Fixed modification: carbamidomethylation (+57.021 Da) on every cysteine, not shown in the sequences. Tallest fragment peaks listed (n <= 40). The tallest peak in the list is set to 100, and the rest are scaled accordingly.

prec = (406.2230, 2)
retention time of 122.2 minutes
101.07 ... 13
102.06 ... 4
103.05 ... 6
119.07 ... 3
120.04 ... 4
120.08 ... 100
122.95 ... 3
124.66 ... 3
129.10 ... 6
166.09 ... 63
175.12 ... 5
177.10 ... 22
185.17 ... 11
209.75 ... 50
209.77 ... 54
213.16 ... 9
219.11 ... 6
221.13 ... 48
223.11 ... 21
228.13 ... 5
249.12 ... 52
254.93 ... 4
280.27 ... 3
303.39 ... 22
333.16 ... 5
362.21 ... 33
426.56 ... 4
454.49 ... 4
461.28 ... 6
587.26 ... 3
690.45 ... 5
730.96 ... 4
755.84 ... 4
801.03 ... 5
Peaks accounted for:
- 101.07: Imm-Q
- 120.08: Imm-F
- 166.09: y1
- 185.17: int IV-28
- 213.16: int IV
- 221.13: a2
- 223.11: y2
- 228.13: int VQ
- 249.12: b2
- 333.16: y3-18
- 362.21: b3
- 461.28: b4
Sequences that fit:
- TFIVQGF | confident, 98%
Elemental formula: C40H58N8O10
Precursor error: +4.7 ppm
Intensity explained: 62%
Bond coverage: 5 of 6
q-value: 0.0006
Neutral mass: 810.431 Da
Order not shown by the fragments: T1-F2

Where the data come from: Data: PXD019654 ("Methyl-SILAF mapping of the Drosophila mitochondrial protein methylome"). The specimen is from Drosophila melanogaster. Proteins were subjected to digestion with trypsin. Peptide fragmentation: HCD.